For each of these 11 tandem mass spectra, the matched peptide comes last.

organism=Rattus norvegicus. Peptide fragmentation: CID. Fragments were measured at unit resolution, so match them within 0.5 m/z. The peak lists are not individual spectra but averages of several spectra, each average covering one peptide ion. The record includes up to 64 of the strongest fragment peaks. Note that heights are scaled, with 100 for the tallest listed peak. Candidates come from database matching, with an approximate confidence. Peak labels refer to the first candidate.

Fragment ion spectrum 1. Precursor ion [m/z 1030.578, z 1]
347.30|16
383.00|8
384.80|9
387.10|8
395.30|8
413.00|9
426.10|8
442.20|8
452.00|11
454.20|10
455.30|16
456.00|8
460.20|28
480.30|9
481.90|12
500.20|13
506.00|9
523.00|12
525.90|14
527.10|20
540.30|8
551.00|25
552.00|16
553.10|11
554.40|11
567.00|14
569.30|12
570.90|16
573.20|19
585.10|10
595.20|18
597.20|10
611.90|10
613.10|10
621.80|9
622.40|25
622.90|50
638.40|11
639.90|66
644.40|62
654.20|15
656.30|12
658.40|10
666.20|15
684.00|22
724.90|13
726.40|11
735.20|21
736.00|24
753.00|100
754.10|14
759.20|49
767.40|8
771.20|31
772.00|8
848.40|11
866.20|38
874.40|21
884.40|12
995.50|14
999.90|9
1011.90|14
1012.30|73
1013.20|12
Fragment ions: y4 at 460.20, y5 at 573.20, y6 at 644.40, b7-18 at 666.20, b8-18 at 753.00, b8-18 13C at 754.10, y7 at 759.20, b8 at 771.20, b9-18 at 866.20, y8 at 874.40, b9 at 884.40, precursor-18 at 1012.30
Putative peptide: GVDDALLSLK
Posterior probability: 0.99
Bond coverage: 7 of 9 | Protein match: Glutamate receptor ionotropic, NMDA 2B (Grin2b, Q00960)

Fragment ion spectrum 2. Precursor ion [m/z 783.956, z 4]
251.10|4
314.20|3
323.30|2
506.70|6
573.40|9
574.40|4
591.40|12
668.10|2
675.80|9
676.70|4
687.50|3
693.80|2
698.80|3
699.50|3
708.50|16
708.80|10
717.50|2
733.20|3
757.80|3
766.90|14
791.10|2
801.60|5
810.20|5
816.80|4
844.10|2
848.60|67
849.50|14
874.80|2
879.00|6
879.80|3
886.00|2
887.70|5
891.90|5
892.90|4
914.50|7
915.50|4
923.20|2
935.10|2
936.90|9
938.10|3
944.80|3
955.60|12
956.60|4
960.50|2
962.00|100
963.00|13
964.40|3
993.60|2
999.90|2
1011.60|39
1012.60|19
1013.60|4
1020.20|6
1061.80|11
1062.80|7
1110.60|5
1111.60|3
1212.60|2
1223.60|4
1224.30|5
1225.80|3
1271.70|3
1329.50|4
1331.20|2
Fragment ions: b2 at 251.10, y3-18 at 314.20, b5-18 at 573.40, b5 at 591.40, y6 at 687.50, b18^3 at 708.50, y22^3 at 848.60, y8 at 914.50, y8 13C at 915.50, b16^2 at 955.60, y25^3 at 962.00, y9 at 1011.60, y9 13C at 1012.60, y18^2 at 1020.20, b18^2 at 1061.80, y10 at 1110.60, y10 13C at 1111.60, y23^2 at 1329.50
Putative peptide: HLPKDPMFKLVAQLYKIVPNILLEQGK
Posterior probability: 0.99
Bond coverage: 9 of 26 | Protein match: Citrate synthase, mitochondrial (Cs, Q8VHF5)

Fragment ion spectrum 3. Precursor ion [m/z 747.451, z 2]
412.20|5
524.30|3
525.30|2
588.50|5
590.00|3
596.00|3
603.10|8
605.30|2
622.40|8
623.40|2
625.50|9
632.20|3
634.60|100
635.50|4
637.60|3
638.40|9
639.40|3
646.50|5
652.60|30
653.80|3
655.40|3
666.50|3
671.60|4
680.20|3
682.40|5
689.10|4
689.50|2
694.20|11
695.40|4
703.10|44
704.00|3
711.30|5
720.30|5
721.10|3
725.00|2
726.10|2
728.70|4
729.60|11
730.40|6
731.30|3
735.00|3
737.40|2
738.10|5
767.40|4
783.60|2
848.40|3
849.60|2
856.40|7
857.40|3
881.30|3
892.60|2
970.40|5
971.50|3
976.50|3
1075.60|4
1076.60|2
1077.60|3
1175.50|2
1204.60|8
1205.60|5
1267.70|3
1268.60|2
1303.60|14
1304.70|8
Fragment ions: b5 at 524.30, b11^2 at 603.10, y12-18^2 at 625.50, y12^2 at 634.60, b6 at 638.40, b6 13C at 639.40, b12^2 at 652.60, b13^2 at 703.10, b8 at 848.40, b8 13C at 849.60, y8 at 856.40, y8 13C at 857.40, y9 at 970.40, y9 13C at 971.50, b9 at 976.50, b10 at 1075.60, b10 13C at 1076.60, b11 at 1204.60, b11 13C at 1205.60, y12 at 1267.70, y12 13C at 1268.60, b12 at 1303.60, b12 13C at 1304.70
Putative peptide: LIPSLNPIKVEVTA
Posterior probability: 0.99
Bond coverage: 9 of 13

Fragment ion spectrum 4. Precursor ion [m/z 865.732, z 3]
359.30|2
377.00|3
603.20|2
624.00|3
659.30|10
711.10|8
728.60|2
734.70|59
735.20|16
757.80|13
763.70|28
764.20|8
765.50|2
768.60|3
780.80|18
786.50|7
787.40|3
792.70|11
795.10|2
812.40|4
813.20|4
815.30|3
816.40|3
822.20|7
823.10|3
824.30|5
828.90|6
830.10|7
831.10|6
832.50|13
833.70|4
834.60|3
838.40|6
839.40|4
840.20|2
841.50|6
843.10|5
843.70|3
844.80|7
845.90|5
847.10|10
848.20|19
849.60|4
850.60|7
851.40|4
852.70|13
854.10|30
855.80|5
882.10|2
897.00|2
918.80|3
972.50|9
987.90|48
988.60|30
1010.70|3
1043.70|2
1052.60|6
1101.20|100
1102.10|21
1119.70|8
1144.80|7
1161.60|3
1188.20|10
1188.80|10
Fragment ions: b6-18 at 603.20, y12^2 at 624.00, y19^3 at 659.30, y14^2 at 711.10, y21^3 at 734.70, y22^3 at 763.70, y15^2 at 768.60, y23^3 at 792.70, b8-18 at 815.30, y16^2 at 832.50, y24^3 or b17^2 at 847.10, y17^2 at 882.10, y19^2 at 987.90, y20^2 at 1052.60, y21^2 at 1101.20, y23^2 at 1188.20
Putative peptide: GYSSPEPDVQDSSGSEAQSVKPSTR
Posterior probability: 0.90
Bond coverage: 10 of 24

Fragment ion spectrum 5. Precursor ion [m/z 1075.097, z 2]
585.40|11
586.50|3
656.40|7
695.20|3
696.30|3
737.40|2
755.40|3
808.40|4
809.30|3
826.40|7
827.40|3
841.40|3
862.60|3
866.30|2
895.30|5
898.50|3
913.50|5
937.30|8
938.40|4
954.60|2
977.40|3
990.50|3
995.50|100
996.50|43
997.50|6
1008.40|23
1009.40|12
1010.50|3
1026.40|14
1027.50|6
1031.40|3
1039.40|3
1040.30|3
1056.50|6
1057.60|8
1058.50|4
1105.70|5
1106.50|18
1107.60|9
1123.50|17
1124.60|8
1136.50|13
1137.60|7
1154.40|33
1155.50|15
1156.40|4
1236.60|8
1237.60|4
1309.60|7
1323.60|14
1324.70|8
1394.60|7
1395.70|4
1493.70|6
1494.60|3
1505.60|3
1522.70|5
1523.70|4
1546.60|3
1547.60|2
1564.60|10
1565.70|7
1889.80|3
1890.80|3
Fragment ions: y5 at 585.40, y5 13C at 586.50, b8-18 at 737.40, b8 at 755.40, b9-18 at 808.40, b9 at 826.40, b9 13C at 827.40, y8 at 841.40, b10-18 at 895.30, y9 at 898.50, b10 at 913.50, y10-18 at 977.40, y10 at 995.50, y10 13C at 996.50, b11-18 at 1008.40, b11-18 13C at 1009.40, b11 at 1026.40, b11 13C at 1027.50, y11-17 at 1106.50, y11-17 13C at 1107.60, y11 at 1123.50, y11 13C at 1124.60, b12-18 at 1136.50, b12 at 1154.40, b12 13C at 1155.50, y12 at 1236.60, y12 13C at 1237.60, y13 at 1323.60, y13 13C at 1324.70, y14 at 1394.60, y14 13C at 1395.70, b16 at 1493.70, b16 13C at 1494.60, y16-17 at 1505.60, y16 at 1522.70, y16 13C at 1523.70, b17-18 at 1546.60, b17 at 1564.60, b17 13C at 1565.70, b20 at 1889.80, b20 13C at 1890.80
Putative peptide: LSELALGAASLQPGGQAPDILK
Posterior probability: 0.99
Bond coverage: 11 of 21 | Protein match: Sodium-dependent phosphate transport protein 2C (Slc34a3, Q8K4R8)

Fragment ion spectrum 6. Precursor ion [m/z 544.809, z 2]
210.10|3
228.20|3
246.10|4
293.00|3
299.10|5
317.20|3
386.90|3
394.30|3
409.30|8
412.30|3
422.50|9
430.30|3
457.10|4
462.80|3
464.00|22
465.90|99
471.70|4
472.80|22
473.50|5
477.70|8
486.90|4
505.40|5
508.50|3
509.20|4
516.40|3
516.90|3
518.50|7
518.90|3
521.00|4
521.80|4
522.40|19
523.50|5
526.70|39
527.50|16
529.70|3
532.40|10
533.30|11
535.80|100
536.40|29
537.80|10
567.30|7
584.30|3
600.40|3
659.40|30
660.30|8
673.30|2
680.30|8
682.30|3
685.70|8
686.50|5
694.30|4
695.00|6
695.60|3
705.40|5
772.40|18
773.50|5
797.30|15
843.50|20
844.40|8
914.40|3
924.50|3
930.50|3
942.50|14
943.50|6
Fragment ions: b4-18 at 299.10, b4 at 317.20, y3 at 409.30, b5-18 at 412.30, y7^2 or b8^2 at 422.50, b5 at 430.30, y8-18^2 at 464.00, y8^2 at 472.80, y4-17 at 505.40, y4 at 522.40, y4 13C at 523.50, precursor-18^2 at 535.80, b6 at 567.30, y5 at 659.40, y5 13C at 660.30, b7 at 680.30, y6 at 772.40, y6 13C at 773.50, y7 at 843.50, y7 13C at 844.40, b9-18 at 924.50, b9 at 942.50, b9 13C at 943.50
Putative peptide: GSTAIHLYVK
Posterior probability: 0.99
Bond coverage: 7 of 9

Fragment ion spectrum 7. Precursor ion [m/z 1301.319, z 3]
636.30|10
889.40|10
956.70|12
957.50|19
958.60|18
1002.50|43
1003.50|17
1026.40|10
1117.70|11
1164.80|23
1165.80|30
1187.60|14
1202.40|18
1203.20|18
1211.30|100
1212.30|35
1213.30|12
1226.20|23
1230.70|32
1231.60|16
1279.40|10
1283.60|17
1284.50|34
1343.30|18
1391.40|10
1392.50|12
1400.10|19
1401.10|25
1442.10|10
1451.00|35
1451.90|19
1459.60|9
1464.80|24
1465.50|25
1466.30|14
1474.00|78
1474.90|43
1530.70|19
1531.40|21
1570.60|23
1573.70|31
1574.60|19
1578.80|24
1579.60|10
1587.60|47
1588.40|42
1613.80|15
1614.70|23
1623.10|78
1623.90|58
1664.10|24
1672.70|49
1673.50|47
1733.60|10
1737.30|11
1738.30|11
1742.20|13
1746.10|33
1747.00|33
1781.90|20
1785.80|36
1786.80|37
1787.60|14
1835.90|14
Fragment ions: y8 at 889.40, y17^2 at 957.50, y9 at 1002.50, y9 13C at 1003.50, y18^2 at 1026.40, y21^2 at 1211.30, y11 at 1230.70, y11 13C at 1231.60, b22^2 at 1279.40, y22-18^2 at 1283.60, y23^2 at 1343.30, y24^2 at 1400.10, b25^2 at 1451.00, y13 at 1459.60, y25-18^2 or b13-17 at 1464.80, y25^2 at 1474.00, y26^2 at 1530.70, y14 at 1573.70, y14 13C at 1574.60, b14 at 1578.80, y27^2 at 1587.60, y28-18^2 at 1613.80, y28^2 at 1623.10, y29^2 at 1672.70, b30^2 at 1742.20, y30^2 at 1746.10, y16 at 1785.80, y16 13C at 1786.80
Putative peptide: LNLAFVANLFNTYPC[Carbamidomethyl]LHKPDNNDIDLNLLEGESK
Posterior probability: 0.99
Bond coverage: 20 of 33

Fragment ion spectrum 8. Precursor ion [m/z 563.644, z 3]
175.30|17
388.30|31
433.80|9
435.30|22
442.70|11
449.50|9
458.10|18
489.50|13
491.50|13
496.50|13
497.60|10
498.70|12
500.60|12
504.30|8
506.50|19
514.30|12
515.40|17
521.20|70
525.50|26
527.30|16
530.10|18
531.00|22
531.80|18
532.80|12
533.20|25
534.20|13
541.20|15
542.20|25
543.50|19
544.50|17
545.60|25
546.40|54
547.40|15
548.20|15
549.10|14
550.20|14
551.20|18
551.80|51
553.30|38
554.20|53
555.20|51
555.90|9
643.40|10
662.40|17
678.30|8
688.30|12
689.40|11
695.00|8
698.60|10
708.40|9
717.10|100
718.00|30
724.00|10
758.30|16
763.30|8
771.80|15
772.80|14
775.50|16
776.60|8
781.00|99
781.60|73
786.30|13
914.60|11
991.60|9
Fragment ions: y1 at 175.30, y6^2 at 388.30, b9^2 at 458.10, y8^2 at 496.50, b10^2 at 514.30, y14^3 at 521.20, y4 at 533.20, b12^2 at 643.40, y5 at 662.40, y12^2 at 688.30, b7 at 698.60, y13^2 at 717.10, b14^2 or y6-17 at 758.30, y6 at 775.50, y6 13C at 776.60, y14^2 at 781.00, b9 at 914.60, y8 at 991.60
Putative peptide: KKGPSTVTDLEETKR
Posterior probability: 0.99
Bond coverage: 9 of 14 | Protein match: AP-2 complex subunit alpha-2 (Ap2a2, P18484)

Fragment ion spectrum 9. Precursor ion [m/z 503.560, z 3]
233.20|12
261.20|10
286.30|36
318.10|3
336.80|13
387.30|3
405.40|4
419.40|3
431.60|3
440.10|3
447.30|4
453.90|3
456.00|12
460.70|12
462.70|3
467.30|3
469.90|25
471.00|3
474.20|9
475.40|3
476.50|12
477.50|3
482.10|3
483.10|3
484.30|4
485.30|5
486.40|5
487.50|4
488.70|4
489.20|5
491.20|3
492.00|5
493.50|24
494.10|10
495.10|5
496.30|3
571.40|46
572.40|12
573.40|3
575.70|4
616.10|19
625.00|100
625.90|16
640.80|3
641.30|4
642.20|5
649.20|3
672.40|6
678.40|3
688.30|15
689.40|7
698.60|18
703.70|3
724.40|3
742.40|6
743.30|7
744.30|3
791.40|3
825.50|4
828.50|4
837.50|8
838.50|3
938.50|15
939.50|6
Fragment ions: y6^2 at 286.30, y7^2 at 336.80, b8^2 at 469.90, y6 at 571.40, y6 13C at 572.40, y7 at 672.40, y13^2 at 698.60, y9 at 828.50, b7 at 837.50, b7 13C at 838.50, b8 at 938.50, b8 13C at 939.50
Putative peptide: LQEYFGVTDGAGDH
Posterior probability: 0.90
Bond coverage: 4 of 13 | Protein match: Inosine triphosphate pyrophosphatase (Itpa, D3ZW55)

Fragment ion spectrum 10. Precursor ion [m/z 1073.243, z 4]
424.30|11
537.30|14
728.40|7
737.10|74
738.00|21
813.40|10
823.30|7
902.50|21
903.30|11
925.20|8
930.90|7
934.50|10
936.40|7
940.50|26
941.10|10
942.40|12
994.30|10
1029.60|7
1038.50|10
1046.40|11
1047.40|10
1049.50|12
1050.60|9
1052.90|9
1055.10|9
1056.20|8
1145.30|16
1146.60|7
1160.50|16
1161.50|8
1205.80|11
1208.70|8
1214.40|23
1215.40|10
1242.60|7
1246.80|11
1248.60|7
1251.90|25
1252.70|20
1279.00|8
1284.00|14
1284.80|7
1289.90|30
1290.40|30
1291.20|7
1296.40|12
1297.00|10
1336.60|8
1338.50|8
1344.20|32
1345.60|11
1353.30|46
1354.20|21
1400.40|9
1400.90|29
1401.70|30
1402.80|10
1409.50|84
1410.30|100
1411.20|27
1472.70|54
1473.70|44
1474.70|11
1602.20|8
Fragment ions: y3 at 424.30, y4 at 537.30, y12^2 at 737.10, y6 at 813.40, b16^2 at 941.10, y7 at 942.40, b9-17 at 1029.60, b9 at 1046.40, b18^2 at 1055.10, y9 at 1160.50, y9 13C at 1161.50, y21^2 at 1205.80, y22^2 at 1279.00, b22^2 at 1296.40, y23^2 at 1336.60, b24-18^2 at 1344.20, b24^2 at 1353.30, y24^2 at 1400.40, b25^2 at 1409.50, y12 at 1472.70, y12 13C at 1473.70
Putative peptide: MMTLAEQQLVDC[Carbamidomethyl]AQNFNNHGC[Carbamidomethyl]QGGLPSQAFEYILYNK
Posterior probability: 0.90
Bond coverage: 14 of 36 | Protein match: Pro-cathepsin H (Ctsh, P00786)

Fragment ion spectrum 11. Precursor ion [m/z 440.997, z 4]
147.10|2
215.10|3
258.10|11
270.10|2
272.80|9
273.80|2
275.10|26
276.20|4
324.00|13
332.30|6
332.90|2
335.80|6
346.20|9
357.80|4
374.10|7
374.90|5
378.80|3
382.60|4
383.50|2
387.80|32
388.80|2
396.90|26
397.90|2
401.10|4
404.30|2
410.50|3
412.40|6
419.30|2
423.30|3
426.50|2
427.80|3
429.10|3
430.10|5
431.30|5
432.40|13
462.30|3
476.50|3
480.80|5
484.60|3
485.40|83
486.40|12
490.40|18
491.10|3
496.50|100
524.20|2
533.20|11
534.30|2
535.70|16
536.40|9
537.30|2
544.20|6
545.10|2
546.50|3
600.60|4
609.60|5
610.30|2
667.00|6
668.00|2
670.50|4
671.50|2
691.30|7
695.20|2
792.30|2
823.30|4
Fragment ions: y2-18 at 258.10, y5^2 at 272.80, y6^2 at 346.20, y7^2 at 396.90, b9^2 at 485.40, b10^2 at 535.70, y5 at 544.20, y5 13C at 545.10, y12^2 at 667.00, y6 at 691.30, y7 at 792.30
Putative peptide: LLSDGRTIITFPNGTR
Posterior probability: 0.90
Bond coverage: 4 of 15